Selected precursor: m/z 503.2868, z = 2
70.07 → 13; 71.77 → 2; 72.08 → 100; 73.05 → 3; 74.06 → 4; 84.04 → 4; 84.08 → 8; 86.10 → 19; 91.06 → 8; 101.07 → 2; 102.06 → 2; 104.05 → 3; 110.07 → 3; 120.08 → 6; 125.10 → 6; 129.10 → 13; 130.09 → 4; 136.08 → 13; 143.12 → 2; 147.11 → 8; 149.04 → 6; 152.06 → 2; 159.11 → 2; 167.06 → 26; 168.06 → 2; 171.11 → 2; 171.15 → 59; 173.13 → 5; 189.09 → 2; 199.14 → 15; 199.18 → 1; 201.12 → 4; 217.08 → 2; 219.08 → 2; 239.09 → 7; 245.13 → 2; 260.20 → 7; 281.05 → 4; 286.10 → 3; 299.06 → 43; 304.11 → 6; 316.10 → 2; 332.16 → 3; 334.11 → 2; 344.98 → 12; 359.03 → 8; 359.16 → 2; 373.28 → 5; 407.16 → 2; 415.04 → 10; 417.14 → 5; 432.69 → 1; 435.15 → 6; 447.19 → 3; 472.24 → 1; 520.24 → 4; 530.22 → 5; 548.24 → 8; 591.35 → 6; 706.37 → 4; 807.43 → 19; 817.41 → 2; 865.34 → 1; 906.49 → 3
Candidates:
* VVTDSMLIK - 0.99
Chemical formula: C44H80N10O14S; Theoretical neutral mass: 1004.5576 Da; Matched intensity: 59%
Peak identities: V immonium = 72.08; T immonium = 74.06; K-NH3 immonium = 84.08; L/I immonium = 86.10; M immonium = 104.05; y1-H2O = 129.10; y1-NH3 = 130.09; y1 = 147.11; a2 = 171.15; internal-VT-CO = 173.13; internal-TD-CO = 189.09; b2 = 199.14; internal-VT = 201.12; internal-TD = 217.08; internal-SM = 219.08; internal-ML = 245.13; y2 = 260.20; internal-TDS-H2O = 286.10; internal-TDS = 304.11; internal-DSM-H2O = 316.10; internal-SML = 332.16; internal-DSM = 334.11; y3 = 373.28; internal-TDSM = 435.15; internal-DSML = 447.19; y5 = 591.35; y6 = 706.37; y7 = 807.43; y8 = 906.49

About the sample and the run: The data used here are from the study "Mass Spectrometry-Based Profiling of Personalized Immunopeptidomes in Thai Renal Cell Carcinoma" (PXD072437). The sample originates from Homo sapiens. The sample: material: kidney tumour tissue; clinical group: renal cell carcinoma; extract: HLA class I immunopeptides (W6/32 immunoprecipitation); fraction: 2. Undigested sample; no protease applied. The mass spectrometer used for acquisition was Q Exactive HF.